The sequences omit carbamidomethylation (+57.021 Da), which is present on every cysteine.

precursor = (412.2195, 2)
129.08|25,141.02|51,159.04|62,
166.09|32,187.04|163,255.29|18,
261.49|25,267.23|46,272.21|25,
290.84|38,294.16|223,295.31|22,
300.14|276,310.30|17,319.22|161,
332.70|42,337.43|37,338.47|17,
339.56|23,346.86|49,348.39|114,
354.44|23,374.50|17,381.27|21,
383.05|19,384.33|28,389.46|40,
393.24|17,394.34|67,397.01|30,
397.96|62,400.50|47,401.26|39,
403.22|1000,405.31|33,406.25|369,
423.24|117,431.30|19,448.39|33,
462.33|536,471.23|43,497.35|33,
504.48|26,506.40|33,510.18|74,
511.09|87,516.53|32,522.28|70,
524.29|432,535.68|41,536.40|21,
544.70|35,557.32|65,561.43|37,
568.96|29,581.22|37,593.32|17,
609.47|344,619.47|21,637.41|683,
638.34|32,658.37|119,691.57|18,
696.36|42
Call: GELTRTF
Confidence: 0.98
Also possible: none
Modifications: none | Molecular formula: C36H58N10O12 | Calculated mass: 822.4236 Da | Share of listed intensity explained: 58% | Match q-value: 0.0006 | Protein match: Large ribosomal subunit protein uL6 (rplF, P46898) | Protein positions: 32-38 | Taxon: Bacillus subtilis | Observed mass: 822.424 Da | Specificity: one end was not made by the enzyme
Assigned peaks: a2 (159.04) | y1 (166.09) | b2 (187.04) | y2 (267.23) | a3 (272.21) | b3 (300.14) | y5^2+ (319.22) | b4 (401.26) | p-H2O^2+ (403.22) | y3-H2O (405.31) | y3-NH3 (406.25) | y3 (423.24) | y4 (524.29) | b5 (557.32) | y5-H2O (619.47) | y5 (637.41) | y5 13C (638.34) | b6 (658.37)

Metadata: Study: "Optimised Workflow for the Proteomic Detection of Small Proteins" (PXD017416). The sample was taken from Bacillus subtilis subsp. subtilis str. 168. Sample details: strain: 168 trp+; material: cells (intracellular proteins); extract: Lys-C digest; method: LTQ Orbitrap Elite, CID. The method of fragmentation was CID. Fragment m/z values are accurate only to about 0.5.